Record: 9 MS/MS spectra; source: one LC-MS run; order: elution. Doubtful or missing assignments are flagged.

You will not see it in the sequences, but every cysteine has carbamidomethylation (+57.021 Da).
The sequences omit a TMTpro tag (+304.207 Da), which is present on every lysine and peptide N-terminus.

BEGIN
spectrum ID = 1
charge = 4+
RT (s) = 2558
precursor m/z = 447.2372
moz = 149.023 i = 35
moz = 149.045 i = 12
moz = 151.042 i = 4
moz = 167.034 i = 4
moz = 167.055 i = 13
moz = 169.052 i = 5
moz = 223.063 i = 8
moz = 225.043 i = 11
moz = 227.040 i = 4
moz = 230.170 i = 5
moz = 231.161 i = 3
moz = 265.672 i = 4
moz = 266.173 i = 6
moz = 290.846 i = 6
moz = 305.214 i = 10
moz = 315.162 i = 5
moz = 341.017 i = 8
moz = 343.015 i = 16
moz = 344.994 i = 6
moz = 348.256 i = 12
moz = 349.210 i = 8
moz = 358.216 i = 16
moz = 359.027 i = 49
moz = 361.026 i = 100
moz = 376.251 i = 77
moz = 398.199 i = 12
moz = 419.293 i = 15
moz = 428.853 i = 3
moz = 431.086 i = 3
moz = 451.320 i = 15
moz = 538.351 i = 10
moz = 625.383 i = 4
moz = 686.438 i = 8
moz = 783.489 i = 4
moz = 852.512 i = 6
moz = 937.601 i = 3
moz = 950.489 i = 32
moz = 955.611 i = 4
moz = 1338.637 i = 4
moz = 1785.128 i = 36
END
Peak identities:
- y1 +K, 451.320
- y2 +S, 538.351
- y3 +S, 625.383
- b1 2+ +R, 231.161
- b3-H3PO4, 686.438
- b4-H3PO4, 783.489
- b5-H3PO4, 950.489
- intact tag, 305.214
Top hit: RRS(ph)PS(ph)LSSK, 90%

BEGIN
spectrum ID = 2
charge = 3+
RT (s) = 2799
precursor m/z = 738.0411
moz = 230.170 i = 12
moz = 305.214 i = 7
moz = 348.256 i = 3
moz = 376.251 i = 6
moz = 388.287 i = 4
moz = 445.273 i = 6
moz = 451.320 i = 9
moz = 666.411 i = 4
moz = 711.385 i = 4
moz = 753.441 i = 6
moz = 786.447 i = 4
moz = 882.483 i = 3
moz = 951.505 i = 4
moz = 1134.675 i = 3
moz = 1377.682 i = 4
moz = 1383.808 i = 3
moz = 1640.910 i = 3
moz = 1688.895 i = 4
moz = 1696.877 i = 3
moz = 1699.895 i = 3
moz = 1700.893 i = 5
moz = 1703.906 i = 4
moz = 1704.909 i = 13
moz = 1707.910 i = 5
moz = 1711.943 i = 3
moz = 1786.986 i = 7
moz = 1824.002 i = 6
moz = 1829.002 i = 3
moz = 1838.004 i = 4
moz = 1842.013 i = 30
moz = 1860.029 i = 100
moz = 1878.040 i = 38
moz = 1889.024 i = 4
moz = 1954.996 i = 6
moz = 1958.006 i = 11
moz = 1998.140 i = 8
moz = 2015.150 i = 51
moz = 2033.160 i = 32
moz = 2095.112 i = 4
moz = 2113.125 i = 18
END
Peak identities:
- y1 +K, 451.320
- y3 +SQ, 666.411
- y4 +S, 753.441
- y5 +E, 882.483
- b1 +A, 376.251
- y6-H3PO4, 951.505
- y7-H3PO4, 1383.808
- y9-H3PO4 2+, 786.447
- b2-H3PO4, 445.273
- a1, 348.256
- intact tag, 305.214
Top hit: AS(ph)TSKS(ph)ESSQK, 70%; AS(ph)TS(ph)KSESSQK, 10%; anything else, 20%

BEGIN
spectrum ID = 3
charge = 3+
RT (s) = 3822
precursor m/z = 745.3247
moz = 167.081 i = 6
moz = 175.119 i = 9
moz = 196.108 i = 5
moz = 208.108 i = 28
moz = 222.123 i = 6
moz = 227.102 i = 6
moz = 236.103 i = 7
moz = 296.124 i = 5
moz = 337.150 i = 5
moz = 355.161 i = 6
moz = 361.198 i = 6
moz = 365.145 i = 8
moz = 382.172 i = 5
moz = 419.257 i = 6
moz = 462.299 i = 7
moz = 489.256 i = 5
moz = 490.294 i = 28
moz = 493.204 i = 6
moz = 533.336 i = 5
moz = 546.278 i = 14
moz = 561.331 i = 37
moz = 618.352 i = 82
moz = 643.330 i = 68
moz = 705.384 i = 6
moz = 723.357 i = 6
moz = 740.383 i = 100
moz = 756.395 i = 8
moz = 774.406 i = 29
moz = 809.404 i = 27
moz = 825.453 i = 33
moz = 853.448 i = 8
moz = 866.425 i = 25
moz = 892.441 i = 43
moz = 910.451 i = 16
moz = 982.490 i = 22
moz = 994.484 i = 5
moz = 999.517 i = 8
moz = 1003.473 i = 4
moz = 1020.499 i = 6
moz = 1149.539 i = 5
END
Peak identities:
- y1 +R, 175.119
- y2 +W, 361.198
- y4 +GA, 489.256
- y5 +G, 546.278
- y6 +P, 643.330
- y7 +P, 740.383
- b2 +GG, 419.257
- b3 +A, 490.294
- b4 +A, 561.331
- b5 +G, 618.352
- b6 +S, 705.384
- y3-NH3 2+, 208.108
- y7-NH3, 723.357
- y8-H3PO4, 809.404
- y9-H3PO4, 910.451
- b7-H3PO4, 774.406
- a3, 462.299
- a4, 533.336
- internal-PE, 227.102
- internal-PEQ-H2O, 337.150
- internal-PEQ, 355.161
Top hit: GGAAGSS(ph)PEQTS(ph)PPGGAWR, 98%

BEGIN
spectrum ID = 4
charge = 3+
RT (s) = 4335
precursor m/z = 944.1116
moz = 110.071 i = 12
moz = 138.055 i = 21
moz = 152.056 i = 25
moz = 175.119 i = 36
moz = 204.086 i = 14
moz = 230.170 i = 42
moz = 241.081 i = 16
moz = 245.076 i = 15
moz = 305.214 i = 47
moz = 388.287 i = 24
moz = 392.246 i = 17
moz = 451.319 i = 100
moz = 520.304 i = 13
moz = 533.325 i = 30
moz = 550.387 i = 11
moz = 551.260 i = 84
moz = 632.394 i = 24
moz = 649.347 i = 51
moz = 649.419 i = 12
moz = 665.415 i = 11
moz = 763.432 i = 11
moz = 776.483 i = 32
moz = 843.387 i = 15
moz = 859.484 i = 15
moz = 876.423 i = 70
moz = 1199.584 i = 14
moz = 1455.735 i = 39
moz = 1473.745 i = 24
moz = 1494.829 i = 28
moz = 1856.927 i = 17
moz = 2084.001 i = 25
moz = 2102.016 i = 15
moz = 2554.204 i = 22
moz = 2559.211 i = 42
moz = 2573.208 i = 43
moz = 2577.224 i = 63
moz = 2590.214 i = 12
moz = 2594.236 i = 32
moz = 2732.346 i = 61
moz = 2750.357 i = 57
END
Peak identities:
- y1 +R, 175.119
- y5, 551.260
- y8 +PLD, 876.423
- y14, 1473.745
- b1 +S, 392.246
- b2 +Q, 520.304
- b3 +E, 649.347
- b5 +PI, 859.484
- y11-NH3, 1199.584
- y14-H2O, 1455.735
- y20-H3PO4, 2084.001
- b15-H3PO4, 1856.927
- intact tag, 305.214
Top hit: SQEPIS(ph)SEDSVAPRSPLDMASSR, 40%; SQEPISS(ph)EDSVAPRSPLDMASSR, 35%; SQEPISSEDSVAPRS(ph)PLDMASSR, 5%; SQEPISSEDS(ph)VAPRSPLDMASSR, 5%

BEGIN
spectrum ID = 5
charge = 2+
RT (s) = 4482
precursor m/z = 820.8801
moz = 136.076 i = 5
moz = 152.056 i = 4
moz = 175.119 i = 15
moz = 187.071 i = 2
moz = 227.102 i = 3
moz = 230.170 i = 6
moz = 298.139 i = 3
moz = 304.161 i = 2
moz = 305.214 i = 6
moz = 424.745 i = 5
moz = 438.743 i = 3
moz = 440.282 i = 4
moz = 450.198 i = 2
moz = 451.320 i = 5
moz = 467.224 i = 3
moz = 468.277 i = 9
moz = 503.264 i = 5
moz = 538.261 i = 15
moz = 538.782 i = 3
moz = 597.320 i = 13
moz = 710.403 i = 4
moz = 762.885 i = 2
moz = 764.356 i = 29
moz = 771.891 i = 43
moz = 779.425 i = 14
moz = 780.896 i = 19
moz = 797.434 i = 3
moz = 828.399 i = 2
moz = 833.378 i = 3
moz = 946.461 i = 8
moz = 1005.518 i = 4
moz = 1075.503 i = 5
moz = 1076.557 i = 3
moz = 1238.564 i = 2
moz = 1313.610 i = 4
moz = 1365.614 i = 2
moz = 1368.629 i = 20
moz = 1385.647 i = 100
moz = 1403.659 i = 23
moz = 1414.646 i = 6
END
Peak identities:
- y1 +R, 175.119
- y2 +E, 304.161
- y3 +Y, 467.224
- y4 +A, 538.261
- y6 +PE, 764.356
- b1 +Y, 468.277
- b2 +E, 597.320
- b3 +I, 710.403
- y3-NH3, 450.198
- y7-H3PO4, 833.378
- y8-H3PO4, 946.461
- y9-H3PO4, 1075.503
- b4-H3PO4, 779.425
- b6-H3PO4, 1005.518
- b7-H3PO4, 1076.557
- a1, 440.282
- precursor-H3PO4 2+, 771.891
- internal-PE, 227.102
- internal-PEA, 298.139
- immonium Y, 136.076
- intact tag, 305.214
Top hit: YEIS(ph)PEAYER, 99%

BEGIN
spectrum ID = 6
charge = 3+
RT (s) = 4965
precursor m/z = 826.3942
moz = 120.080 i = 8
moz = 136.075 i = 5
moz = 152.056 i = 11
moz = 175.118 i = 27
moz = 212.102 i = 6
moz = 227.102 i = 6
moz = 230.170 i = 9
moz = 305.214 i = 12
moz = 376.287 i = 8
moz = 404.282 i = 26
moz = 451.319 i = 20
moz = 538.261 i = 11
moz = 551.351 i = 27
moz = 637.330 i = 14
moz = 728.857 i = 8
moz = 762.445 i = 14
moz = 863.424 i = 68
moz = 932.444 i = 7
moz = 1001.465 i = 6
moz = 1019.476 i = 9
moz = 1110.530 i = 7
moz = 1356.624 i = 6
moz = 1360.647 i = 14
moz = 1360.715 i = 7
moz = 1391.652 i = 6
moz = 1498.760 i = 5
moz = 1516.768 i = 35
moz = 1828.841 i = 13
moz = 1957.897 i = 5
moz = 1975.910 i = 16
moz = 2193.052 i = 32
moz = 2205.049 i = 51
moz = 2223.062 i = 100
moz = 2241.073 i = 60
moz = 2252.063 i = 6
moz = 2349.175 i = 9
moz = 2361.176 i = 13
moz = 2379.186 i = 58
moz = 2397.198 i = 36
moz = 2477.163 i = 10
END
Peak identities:
- y1 +R, 175.118
- y4 +SFE, 538.261
- y5 +V, 637.330
- y7 +PE, 863.424
- b1 +V, 404.282
- b2 +F, 551.351
- b4 +PN, 762.445
- b9, 1360.715
- y8-H3PO4, 932.444
- y9-H3PO4, 1019.476
- y12-H3PO4, 1391.652
- y16-H3PO4, 1828.841
- y17-H3PO4, 1975.910
- b11-H3PO4, 1516.768
- a1, 376.287
- precursor, 2477.163
- internal-PN, 212.102
- internal-PE, 227.102
- immonium F, 120.080
- intact tag, 305.214
Top hit: VFPNPESERSS(ph)PEVSFER, 95%; VFPNPESERS(ph)SPEVSFER, 5%

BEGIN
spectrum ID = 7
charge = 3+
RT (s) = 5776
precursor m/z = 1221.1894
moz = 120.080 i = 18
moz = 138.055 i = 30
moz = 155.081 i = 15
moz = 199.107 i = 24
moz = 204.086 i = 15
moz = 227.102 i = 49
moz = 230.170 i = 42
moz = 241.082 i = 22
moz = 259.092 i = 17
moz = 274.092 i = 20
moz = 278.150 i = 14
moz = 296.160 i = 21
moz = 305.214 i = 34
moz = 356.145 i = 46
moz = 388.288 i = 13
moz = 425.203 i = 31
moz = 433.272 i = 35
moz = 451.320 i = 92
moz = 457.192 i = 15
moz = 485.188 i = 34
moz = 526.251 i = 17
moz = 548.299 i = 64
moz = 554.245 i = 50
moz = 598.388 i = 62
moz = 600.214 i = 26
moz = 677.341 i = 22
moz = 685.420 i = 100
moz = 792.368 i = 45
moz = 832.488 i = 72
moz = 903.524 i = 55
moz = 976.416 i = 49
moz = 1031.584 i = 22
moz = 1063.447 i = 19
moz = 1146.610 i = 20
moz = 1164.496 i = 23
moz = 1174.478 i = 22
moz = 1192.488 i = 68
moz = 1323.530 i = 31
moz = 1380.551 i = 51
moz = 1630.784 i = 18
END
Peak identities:
- y1 +K, 451.320
- y2 +F, 598.388
- y3 +S, 685.420
- y4 +F, 832.488
- y5 +A, 903.524
- y7 +GA, 1031.584
- y8 +D, 1146.610
- y12, 1630.784
- b1 +Q, 433.272
- b2 +D, 548.299
- b3 +E, 677.341
- b4 +D, 792.368
- b6-H3PO4, 976.416
- b7-H3PO4, 1063.447
- b8-H3PO4, 1192.488
- b9-H3PO4, 1323.530
- b10-H3PO4, 1380.551
- internal-GP, 155.081
- internal-PT, 199.107
- internal-EP, 227.102
- internal-EE-H2O, 241.082
- internal-EE, 259.092
- internal-PPT-H2O, 278.150
- internal-PPT, 296.160
- internal-EEP, 356.145
- internal-PPTE, 425.203
- internal-PTEE, 457.192
- internal-EEPE, 485.188
- internal-PPTEE, 554.245
- internal-PEEED, 600.214
- immonium F, 120.080
- intact tag, 305.214
Top hit: QDEDS(ph)DSEMGPPTEEPEEEDGAAFSFK, 80%; QDEDSDS(ph)EMGPPTEEPEEEDGAAFSFK, 15%

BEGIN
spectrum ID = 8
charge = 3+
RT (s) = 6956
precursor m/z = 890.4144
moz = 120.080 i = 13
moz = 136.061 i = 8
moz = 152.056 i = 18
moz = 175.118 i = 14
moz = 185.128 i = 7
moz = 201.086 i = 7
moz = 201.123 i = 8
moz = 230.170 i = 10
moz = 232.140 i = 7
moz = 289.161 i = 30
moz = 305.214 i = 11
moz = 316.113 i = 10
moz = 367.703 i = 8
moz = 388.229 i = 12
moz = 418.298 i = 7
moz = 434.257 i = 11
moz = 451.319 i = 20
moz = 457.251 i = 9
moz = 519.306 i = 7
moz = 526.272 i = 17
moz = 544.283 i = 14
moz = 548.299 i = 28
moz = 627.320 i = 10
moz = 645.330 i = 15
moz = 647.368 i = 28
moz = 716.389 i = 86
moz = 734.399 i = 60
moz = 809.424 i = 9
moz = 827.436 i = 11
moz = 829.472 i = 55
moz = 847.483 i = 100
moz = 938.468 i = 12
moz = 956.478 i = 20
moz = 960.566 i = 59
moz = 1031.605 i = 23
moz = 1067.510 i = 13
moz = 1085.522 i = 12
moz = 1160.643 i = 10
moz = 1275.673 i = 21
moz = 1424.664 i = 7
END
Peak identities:
- y1 +R, 175.118
- y2 +G, 232.140
- y3 +G, 289.161
- y4 +V, 388.229
- b1 +E, 434.257
- b2 +N, 548.299
- b3 +V, 647.368
- b4 +S, 734.399
- b5 +L, 847.483
- b6 +L, 960.566
- b7 +A, 1031.605
- b8 +E, 1160.643
- b9 +D, 1275.673
- y5-H3PO4, 457.251
- y6-H3PO4, 544.283
- y7-H3PO4, 645.330
- b4-H2O, 716.389
- b5-H2O, 829.472
- internal-LA, 185.128
- internal-AE, 201.086
- internal-SL, 201.123
- internal-AED, 316.113
- intact tag, 305.214
Top hit: ENVSLLAEDLEES(ph)LTSS(ph)VGGR, 90%; ENVSLLAEDLEES(ph)LTS(ph)SVGGR, 5%

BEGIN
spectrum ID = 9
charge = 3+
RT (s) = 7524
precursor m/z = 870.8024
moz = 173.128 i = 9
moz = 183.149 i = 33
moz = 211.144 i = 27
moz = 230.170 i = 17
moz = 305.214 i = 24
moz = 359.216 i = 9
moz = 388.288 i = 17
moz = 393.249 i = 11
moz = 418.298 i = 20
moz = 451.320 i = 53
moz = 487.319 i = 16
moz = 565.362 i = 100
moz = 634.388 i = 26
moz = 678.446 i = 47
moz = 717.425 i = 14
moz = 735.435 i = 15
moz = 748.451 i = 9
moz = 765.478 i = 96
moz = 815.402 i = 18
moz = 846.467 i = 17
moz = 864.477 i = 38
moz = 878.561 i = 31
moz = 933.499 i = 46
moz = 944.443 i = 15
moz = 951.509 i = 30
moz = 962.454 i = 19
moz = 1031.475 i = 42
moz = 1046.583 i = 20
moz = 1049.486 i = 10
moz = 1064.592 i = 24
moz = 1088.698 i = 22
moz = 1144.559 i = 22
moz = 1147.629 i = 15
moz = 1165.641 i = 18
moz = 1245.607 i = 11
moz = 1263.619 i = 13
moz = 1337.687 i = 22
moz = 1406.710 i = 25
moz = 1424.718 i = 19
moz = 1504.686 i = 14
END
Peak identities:
- y1 +K, 451.320
- y2 +N, 565.362
- y3 +L, 678.446
- y4 +S, 765.478
- y5 +L, 878.561
- y7 +PL, 1088.698
- b1 +L, 418.298
- b5, 962.454
- b6 +S, 1049.486
- b8 +LT, 1263.619
- y4-NH3, 748.451
- b2-H3PO4, 487.319
- b3-H3PO4, 634.388
- b4-H3PO4, 735.435
- b4-H2O, 815.402
- b5-H3PO4, 864.477
- b5-H2O, 944.443
- b6-H3PO4, 951.509
- b6-H2O, 1031.475
- b7-H3PO4, 1064.592
- b7-H2O, 1144.559
- b8-H3PO4, 1165.641
- b8-H2O, 1245.607
- b10-H3PO4, 1337.687
- b11-H3PO4, 1424.718
- b11-H2O, 1504.686
- internal-PL-CO, 183.149
- internal-PL, 211.144
- intact tag, 305.214
Top hit: LS(ph)FTESLTGDSPLLSLNK, 99%

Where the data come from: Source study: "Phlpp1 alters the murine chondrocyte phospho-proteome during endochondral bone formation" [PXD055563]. Sampled organism(s): Mus musculus. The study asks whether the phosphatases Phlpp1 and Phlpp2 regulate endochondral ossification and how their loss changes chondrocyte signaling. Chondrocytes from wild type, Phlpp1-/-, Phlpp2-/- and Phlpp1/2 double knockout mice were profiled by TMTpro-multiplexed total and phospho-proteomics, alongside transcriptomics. Experimental condition: material: chondrocytes; extract: phosphopeptide enriched (Fe-NTA); fraction: 07. Protein cleavage by trypsin. The peptides were measured on Orbitrap Fusion Lumos.